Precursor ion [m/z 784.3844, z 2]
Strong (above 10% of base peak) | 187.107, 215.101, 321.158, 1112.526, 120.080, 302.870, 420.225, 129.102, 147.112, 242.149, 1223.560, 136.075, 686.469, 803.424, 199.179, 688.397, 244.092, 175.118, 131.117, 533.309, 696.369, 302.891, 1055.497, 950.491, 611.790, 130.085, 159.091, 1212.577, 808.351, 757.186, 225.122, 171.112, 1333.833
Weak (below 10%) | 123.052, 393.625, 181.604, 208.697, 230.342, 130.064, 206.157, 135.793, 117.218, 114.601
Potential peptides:
- DVLQGTEEYLVC[Propionamide]K | 0.90
Modifications: propionamide on C12
Calculated monoisotopic mass: 1566.7600 Da
Error: -3.6 ppm
Cleavages seen: 8 of 12
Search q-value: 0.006
Precursor neutral mass: 1566.754 Da
Matched peaks:
a2+: 187.107
b2+: 215.101
y2+: 321.158
y9+: 1112.526
y3+: 420.225
y1-H2O+: 129.102
y1+: 147.112
internal LQ: 242.149
y10-NH3+: 1223.560
imm. Y: 136.075
y4+: 533.309
y5+: 696.369
y8+: 1055.497
y10-H2O++: 611.790
y1-NH3+: 130.085

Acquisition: organism=Mus musculus. For digestion, trypsin was used. Instrument: Q Exactive (fragmentation by HCD).